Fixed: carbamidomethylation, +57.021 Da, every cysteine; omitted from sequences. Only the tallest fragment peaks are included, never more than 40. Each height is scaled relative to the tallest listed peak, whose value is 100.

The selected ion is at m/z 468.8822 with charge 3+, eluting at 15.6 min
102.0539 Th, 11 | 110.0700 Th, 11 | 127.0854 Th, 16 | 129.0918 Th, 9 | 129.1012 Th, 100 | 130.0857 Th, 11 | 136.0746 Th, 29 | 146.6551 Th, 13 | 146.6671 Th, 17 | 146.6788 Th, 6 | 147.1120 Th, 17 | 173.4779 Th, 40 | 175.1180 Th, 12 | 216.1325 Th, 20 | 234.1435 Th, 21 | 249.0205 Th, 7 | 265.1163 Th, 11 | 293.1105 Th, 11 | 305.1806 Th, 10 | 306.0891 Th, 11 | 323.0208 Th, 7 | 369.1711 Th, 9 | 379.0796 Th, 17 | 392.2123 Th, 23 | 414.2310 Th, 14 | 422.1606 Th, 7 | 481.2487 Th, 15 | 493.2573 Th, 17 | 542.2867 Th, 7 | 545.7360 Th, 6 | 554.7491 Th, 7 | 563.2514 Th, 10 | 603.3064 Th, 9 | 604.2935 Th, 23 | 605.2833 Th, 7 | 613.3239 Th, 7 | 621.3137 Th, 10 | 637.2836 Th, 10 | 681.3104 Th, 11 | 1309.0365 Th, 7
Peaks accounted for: 102.0539 imm(E); 129.1012 y_1-H2O; 130.0857 y_1-NH3; 136.0746 imm(Y); 147.1120 y_1; 216.1325 b_2; 234.1435 y_2; 305.1806 y_3; 392.2123 y_4; 493.2573 y_5; 603.3064 y_6-H2O; 604.2935 y_6-NH3; 621.3137 y_6; 637.2836 b_5
Top hit: SKYEEM(+15.99)QTSASK
Chance of being right: 99%
PTMs: oxidation on M6; Formula: C57H93N15O24S; Bond coverage: 8 of 11; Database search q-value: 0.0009; Observed mass: 1403.625 Da; Order not fixed by the main ion series: S1-K2, Y3-E5

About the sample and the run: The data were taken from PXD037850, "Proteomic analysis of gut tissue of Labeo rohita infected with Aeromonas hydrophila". The sample comes from Labeo rohita. Conditions of this sample: material: intestine tissue; treatment: vehicle (PBS injection); time: 48 hours post infection. The peptides come from proteins digested with trypsin. Run on Orbitrap Fusion, fragmented with HCD.